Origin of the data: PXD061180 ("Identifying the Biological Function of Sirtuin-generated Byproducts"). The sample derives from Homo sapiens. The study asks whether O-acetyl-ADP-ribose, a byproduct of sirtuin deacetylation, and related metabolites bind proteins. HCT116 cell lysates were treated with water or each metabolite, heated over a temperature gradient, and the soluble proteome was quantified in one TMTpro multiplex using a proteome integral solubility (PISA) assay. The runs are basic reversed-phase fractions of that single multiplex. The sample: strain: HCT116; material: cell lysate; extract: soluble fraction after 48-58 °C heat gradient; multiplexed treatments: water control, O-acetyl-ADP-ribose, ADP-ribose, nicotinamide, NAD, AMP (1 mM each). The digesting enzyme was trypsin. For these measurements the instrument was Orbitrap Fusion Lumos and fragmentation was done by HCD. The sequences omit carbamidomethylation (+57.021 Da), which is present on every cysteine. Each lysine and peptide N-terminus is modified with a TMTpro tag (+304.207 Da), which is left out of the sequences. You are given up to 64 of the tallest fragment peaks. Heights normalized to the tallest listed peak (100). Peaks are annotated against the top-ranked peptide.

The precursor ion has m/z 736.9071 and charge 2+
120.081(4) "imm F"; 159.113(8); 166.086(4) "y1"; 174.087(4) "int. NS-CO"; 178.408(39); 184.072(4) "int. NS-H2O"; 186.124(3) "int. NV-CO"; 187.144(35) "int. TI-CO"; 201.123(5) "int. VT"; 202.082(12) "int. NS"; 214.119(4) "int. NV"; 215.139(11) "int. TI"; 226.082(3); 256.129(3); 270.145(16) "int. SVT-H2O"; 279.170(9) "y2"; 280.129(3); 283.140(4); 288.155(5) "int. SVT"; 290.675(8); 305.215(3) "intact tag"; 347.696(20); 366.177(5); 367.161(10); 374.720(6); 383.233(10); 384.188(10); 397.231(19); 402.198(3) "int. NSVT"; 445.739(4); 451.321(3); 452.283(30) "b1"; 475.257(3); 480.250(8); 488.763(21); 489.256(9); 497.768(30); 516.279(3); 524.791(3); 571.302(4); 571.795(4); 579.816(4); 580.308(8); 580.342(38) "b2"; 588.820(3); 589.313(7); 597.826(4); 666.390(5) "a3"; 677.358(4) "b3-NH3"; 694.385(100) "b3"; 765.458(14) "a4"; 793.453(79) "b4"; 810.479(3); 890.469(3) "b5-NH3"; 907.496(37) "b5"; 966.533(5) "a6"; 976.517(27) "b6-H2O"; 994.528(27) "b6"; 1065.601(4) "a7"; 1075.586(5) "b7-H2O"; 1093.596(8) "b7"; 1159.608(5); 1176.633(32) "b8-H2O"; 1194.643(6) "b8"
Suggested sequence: FQNVNSVTIF
Chance of being right: 99%
Close rivals: none
Bond coverage: 9 of 9; Protein's organism: Homo sapiens